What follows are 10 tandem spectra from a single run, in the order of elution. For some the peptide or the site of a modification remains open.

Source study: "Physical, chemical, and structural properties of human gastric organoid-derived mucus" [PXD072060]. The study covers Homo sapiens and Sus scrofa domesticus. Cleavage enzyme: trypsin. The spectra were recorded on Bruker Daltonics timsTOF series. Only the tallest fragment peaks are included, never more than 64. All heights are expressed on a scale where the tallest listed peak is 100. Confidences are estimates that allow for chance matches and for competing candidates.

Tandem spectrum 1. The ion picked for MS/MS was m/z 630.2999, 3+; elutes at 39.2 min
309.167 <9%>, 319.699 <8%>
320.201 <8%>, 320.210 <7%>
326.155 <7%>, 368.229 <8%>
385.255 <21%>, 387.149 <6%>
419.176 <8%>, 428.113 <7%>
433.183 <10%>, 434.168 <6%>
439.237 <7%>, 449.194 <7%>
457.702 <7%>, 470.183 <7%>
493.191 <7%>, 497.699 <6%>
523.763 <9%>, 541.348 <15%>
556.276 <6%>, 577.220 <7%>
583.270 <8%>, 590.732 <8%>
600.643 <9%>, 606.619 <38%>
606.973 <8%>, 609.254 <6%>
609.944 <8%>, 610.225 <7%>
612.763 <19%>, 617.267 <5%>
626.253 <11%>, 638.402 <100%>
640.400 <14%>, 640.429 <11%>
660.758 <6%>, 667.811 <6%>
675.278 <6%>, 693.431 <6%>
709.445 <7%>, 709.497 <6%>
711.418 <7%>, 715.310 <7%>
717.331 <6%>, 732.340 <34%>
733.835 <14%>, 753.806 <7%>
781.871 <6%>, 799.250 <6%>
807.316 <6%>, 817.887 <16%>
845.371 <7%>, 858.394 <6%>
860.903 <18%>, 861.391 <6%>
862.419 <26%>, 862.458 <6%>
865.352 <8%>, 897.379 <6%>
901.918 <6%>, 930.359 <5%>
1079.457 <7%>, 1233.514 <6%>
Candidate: APSAVEC(cam)QAEDAPGVPLR with a sodium ion in place of a proton (+21.982 Da) (unlocalised)
Est. probability: 90%
Annotation: y6(2+) 319.699, y3-NH3 368.229, y3 385.255, y10(2+) 523.763, y5 541.348, y17(3+) 606.619, y6 638.402, y12(2+) 667.811, y7 709.445, b7 715.310, y13(2+) 732.340, y14(2+) 781.871, y16(2+) 860.903, b9-NH3 897.379

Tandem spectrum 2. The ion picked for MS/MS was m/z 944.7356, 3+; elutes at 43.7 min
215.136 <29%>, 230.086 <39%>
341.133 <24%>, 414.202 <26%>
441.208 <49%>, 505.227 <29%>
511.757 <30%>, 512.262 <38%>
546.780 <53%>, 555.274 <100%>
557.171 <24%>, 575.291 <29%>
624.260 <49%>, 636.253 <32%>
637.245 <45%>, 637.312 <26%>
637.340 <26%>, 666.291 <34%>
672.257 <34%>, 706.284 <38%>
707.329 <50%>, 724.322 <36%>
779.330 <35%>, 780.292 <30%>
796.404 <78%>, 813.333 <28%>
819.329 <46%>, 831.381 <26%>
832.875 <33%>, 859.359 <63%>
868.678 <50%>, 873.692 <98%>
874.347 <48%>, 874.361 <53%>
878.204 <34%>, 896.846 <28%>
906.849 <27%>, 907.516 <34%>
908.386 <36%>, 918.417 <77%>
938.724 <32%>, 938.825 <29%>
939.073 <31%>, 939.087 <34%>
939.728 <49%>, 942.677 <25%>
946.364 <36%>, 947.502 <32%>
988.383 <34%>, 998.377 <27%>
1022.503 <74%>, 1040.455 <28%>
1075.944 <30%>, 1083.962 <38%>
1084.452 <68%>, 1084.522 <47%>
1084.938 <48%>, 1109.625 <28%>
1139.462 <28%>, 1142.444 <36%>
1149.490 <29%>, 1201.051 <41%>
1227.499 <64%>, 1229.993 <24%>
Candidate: LTYC(cam)QGNC(cam)GDTASMYSPEANAVEHR with an M+1 precursor
Est. probability: 65%
Alternative assignments: LTYC(cam)QGN(deam)C(cam)GDTASMYSPEANAVEHR (10%)
Annotation for the first candidate: b2 215.136, y9(2+) 511.757, y9(2+)+i 512.262, y10(2+) 555.274, b5 666.291, b6-NH3 706.284, y7 796.404, precursor-NH3(3+) 938.724, y9 1022.503, y22(2+) 1227.499

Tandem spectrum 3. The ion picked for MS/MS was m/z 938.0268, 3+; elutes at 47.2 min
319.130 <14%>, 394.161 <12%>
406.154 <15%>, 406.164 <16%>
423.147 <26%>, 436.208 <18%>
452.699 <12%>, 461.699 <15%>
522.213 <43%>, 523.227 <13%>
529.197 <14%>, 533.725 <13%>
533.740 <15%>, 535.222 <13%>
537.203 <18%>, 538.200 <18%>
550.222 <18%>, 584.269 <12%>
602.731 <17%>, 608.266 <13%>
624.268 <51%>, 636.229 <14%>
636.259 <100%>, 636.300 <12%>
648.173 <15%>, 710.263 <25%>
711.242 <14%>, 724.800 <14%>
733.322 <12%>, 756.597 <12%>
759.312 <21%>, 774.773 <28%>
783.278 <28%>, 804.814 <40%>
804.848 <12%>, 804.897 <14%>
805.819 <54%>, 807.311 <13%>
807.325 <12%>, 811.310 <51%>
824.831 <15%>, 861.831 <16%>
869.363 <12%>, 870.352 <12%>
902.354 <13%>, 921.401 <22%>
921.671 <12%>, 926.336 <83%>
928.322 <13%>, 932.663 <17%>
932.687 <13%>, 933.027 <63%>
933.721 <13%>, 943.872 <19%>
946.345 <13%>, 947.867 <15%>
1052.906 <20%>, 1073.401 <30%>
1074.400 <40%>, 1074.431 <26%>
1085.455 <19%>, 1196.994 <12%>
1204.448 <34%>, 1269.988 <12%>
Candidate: C(pyrocam)HAAVNPSTYYSNC(cam)MFDTC(cam)NC(cam)EK
Est. probability: 70%
Annotation: y6(2+) 406.154, b4 423.147, b5 522.213, b10-H2O(2+) 533.725, y8(2+) 537.203, y4 550.222, y9(2+) 602.731, a6 608.266, b11(2+) 624.268, b6 636.259, y5 710.263, b13(2+) 724.800, b7 733.322, y12-NH3(2+) 774.773, y12(2+) 783.278, b14(2+) 804.814, y6 811.310, b15-NH3(2+) 861.831, b9 921.401, y7 926.336, b16(2+) 943.872, y14(2+) 946.345, y8 1073.401, y8+i 1074.400, y9 1204.448

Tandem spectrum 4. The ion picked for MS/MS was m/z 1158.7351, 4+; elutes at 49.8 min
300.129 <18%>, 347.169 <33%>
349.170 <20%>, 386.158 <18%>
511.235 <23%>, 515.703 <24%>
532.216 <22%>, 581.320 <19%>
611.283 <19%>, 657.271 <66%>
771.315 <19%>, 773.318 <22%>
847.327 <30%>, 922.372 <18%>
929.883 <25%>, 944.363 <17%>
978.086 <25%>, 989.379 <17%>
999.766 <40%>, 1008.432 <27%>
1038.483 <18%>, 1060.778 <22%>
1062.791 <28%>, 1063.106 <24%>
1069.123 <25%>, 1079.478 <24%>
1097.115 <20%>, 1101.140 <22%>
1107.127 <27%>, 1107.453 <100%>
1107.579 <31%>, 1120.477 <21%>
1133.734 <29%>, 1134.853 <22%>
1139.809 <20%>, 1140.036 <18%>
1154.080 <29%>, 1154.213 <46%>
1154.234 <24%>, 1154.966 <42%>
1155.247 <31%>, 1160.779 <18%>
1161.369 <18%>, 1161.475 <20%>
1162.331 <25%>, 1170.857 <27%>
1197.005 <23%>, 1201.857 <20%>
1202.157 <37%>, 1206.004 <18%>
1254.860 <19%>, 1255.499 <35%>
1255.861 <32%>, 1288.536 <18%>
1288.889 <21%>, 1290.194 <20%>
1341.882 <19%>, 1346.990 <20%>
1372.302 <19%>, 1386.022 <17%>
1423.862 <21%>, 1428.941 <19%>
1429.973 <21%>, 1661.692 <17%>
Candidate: TYRPGSTVPSDENC(cam)HSC(cam)VC(cam)TVSGVQC(cam)TYDPDAC(cam)VC(cam)TYDGR with an M+1 precursor
Est. probability: 25%
Annotation: y3 347.169, y6(2+) 386.158, y8(2+) 515.703, y5 611.283, y11(2+) 657.271, y6 771.315, precursor-NH3(4+) 1154.213, b20(2+) 1154.966, y33(3+) 1290.194, b37(3+) 1428.941

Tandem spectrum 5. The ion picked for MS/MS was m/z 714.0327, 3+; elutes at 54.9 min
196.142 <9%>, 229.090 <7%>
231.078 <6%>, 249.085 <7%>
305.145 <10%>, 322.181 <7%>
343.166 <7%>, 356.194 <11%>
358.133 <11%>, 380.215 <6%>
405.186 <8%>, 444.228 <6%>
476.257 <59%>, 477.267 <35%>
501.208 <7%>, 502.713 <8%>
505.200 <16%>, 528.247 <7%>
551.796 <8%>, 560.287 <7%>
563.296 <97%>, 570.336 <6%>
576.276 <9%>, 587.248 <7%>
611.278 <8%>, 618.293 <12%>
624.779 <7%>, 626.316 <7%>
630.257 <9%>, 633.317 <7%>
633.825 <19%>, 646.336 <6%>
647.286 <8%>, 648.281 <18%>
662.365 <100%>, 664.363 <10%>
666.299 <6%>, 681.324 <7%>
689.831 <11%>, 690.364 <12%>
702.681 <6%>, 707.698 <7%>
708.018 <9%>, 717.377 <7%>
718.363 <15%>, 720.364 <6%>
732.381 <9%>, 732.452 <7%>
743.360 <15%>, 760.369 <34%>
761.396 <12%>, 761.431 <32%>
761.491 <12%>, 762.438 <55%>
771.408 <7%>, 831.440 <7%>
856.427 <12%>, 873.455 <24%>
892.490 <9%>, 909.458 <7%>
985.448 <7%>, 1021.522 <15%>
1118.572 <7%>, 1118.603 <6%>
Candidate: GVM(ox)TNQIIFNNEVVSPGFR with an M+2 precursor
Est. probability: 98%
Molecular formula: C94H148N26O29S; Organism: Sus scrofa
Annotation: internal NQI 356.194, b4 405.186, y4 476.257, b5-H2O 501.208, y5 563.296, b6-NH3 630.257, y11(2+) 633.317, b6 647.286, y6 662.365, precursor-NH3(3+) 707.698, b7 760.369, y7 761.431, y7+i 762.438, b8-NH3 856.427, b8 873.455, y16-NH3(2+) 909.458, y10 1118.572

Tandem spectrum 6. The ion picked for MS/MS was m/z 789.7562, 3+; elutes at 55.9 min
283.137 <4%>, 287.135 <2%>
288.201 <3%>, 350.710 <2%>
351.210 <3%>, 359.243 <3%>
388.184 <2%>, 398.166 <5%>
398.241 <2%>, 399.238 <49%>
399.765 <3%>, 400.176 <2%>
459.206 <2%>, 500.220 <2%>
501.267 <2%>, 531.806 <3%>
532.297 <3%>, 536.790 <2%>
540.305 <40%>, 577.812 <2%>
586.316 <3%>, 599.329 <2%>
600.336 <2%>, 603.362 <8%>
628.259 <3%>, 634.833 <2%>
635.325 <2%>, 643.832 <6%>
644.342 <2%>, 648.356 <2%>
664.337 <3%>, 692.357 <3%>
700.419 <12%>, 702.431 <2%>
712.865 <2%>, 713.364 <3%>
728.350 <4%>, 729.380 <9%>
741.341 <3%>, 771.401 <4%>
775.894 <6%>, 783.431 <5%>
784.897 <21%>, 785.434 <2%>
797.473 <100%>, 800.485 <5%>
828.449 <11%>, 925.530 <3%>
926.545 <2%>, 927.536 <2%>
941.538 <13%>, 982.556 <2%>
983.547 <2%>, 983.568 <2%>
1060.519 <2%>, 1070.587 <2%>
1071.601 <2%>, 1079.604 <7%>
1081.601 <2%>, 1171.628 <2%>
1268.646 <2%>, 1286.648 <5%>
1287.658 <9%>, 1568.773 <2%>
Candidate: LSDGKVEVIETDPGQPPPFAIR with an M+2 precursor
Est. probability: 99%
Molecular formula: C106H169N27O34
Annotation: y2 288.201, y6(2+) 350.710, y6(2+)+i 351.210, y3 359.243, internal SDGK 388.184, internal DPGQ 398.166, y7(2+) 399.238, b5 501.267, y10(2+) 540.305, b11-NH3(2+) 577.812, b11(2+) 586.316, b6 600.336, y5 603.362, b12-H2O(2+) 634.833, b12-NH3(2+) 635.325, b12(2+) 643.832, b13(2+) 692.357, y6 700.419, y13(2+) 712.865, y13(2+)+i 713.364, b7 729.380, b15-H2O(2+) 775.894, b15(2+) 784.897, y7 797.473, b8 828.449, y8 925.530, b9 941.538, y9 982.556, y9+i 983.568, b10 1070.587, y10 1079.604, b11 1171.628, b12-H2O 1268.646, b12 1286.648, b12+i 1287.658, b15 1568.773

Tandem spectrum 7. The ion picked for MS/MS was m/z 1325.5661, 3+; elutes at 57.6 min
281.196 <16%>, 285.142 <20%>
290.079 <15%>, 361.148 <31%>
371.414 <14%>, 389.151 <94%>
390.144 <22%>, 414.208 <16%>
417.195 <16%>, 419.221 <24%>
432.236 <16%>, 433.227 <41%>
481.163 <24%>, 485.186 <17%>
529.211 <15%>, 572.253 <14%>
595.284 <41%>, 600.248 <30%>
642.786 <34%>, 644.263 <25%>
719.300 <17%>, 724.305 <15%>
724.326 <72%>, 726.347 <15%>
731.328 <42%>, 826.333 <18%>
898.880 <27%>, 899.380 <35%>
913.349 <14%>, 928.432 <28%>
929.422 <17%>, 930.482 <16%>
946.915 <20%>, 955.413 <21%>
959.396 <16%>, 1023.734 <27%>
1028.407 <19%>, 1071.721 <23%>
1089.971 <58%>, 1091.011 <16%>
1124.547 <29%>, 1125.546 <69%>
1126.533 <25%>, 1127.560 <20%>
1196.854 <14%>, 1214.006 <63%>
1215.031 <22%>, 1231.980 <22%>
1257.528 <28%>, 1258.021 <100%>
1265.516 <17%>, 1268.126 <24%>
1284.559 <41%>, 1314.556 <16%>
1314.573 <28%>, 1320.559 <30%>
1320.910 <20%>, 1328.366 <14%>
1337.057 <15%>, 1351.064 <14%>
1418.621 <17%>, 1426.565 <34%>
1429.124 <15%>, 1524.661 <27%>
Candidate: C(cam)EVPGGPESDTFAISC(cam)ETQIC(cam)STYC(cam)PVGFEYQER with an M+1 precursor
Est. probability: 90%
Molecular formula: C168H249N43O61S4; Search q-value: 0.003
Annotation: b2 290.079, a3 361.148, b3 389.151, y3-H2O 414.208, a6 572.253, y4 595.284, b6 600.248, y10(2+) 642.786, y5 724.326, b8 826.333, y7 928.432, b10 1028.407, y9 1124.547, y9+i 1125.546, y19(2+) 1214.006, y20(2+) 1257.528, y20(2+)+i 1258.021, y10 1284.559

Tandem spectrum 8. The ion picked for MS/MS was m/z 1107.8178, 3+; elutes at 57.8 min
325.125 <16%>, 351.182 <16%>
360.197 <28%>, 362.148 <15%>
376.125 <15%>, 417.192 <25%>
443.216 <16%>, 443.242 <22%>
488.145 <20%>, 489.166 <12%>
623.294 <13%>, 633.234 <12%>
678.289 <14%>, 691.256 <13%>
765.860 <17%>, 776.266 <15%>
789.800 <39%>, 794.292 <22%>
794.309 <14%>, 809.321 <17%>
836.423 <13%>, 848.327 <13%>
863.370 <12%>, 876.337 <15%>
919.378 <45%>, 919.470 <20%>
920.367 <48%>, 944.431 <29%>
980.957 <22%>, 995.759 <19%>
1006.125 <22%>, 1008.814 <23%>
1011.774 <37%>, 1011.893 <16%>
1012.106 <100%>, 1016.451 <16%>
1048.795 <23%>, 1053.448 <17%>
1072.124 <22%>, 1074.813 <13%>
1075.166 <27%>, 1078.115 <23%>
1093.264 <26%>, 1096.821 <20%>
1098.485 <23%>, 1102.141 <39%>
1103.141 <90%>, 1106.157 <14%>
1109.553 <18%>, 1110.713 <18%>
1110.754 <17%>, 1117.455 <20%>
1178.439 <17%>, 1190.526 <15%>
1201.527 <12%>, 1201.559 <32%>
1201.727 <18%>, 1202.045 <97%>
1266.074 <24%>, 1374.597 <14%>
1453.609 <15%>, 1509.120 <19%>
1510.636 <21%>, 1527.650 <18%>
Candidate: TWQC(cam)TDQPC(cam)LATC(cam)AVYGDGHYLTFDGQR with an M+1 precursor
Est. probability: 30%
Annotation: y3 360.197, y7 836.423, b7 920.367, y26(3+) 1011.774, y26(3+)+i 1012.106

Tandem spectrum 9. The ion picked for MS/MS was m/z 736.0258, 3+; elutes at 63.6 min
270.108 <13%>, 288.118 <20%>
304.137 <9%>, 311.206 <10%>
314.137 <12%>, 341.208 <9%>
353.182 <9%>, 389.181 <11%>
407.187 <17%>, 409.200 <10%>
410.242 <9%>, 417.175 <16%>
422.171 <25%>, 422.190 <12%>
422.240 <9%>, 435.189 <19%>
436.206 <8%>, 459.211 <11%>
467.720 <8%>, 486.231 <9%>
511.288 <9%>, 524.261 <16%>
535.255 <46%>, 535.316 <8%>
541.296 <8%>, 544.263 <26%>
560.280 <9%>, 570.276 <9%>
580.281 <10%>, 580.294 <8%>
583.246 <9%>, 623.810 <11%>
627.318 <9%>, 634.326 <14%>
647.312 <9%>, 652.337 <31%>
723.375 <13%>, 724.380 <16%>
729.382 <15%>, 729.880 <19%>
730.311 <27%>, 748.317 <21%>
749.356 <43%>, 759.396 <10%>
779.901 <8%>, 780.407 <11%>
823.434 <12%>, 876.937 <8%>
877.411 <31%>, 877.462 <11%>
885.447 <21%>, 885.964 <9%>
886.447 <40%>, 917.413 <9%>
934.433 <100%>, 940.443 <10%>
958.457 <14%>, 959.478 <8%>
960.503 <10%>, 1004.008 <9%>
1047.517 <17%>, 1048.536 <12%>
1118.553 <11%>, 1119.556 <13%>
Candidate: AESFPDTPLQALGQDVIC(cam)DK with an M+2 precursor
Est. probability: 95%
Molecular formula: C95H150N24O34S
Annotation: b3-H2O 270.108, b3 288.118, internal PDT 314.137, internal PLQA 410.242, b4-H2O 417.175, y3 422.171, b4 435.189, y8-NH3(2+) 459.211, y8(2+) 467.720, y9(2+) 524.261, y4 535.255, y11(2+) 623.810, y5 634.326, b7-H2O 730.311, b7 748.317, y6 749.356, y16-NH3(2+) 876.937, y7 877.411, y16(2+) 885.447, y8-NH3 917.413, y8 934.433, b9-H2O 940.443, b9 958.457, y9 1047.517, y10 1118.553, y10+i 1119.556

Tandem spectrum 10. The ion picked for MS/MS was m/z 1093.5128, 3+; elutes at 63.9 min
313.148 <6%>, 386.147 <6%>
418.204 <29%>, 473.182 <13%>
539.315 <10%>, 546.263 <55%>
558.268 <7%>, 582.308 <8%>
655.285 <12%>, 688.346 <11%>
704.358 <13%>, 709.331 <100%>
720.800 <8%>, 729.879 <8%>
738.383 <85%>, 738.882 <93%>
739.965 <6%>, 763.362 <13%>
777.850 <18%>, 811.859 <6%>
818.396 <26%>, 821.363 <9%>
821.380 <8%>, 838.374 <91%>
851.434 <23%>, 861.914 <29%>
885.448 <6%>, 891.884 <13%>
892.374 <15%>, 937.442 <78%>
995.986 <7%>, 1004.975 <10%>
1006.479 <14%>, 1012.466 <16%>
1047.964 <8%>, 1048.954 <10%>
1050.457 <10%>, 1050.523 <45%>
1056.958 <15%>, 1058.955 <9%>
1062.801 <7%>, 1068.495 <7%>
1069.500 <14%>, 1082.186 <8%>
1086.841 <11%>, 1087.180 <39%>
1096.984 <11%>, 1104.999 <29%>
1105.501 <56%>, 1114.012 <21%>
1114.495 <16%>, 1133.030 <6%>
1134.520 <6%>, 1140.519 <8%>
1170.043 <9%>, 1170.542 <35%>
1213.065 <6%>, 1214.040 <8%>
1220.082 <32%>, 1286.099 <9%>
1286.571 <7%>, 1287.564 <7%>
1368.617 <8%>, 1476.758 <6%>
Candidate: VLVDNYFC(cam)GAEDGLSC(cam)PQSIIVEYQQDR with an M+3 precursor
Est. probability: 99%
Molecular formula: C141H215N37O49S2; Organism: Sus scrofa
Annotation: y3 418.204, internal SC(cam)PQ 473.182, y4 546.263, y9(2+) 582.308, b6 704.358, y5 709.331, y12-NH3(2+) 729.879, y12(2+) 738.383, y12(2+)+i 738.882, y13(2+) 818.396, y6 838.374, b7 851.434, y14(2+) 861.914, y7 937.442, b9-H2O 1050.457, y8 1050.523, b9 1068.495, b9+i 1069.500, precursor-NH3(3+) 1086.841, precursor-NH3(3+)+i 1087.180, y20(2+) 1133.030, y21(2+) 1213.065, y22(2+) 1286.571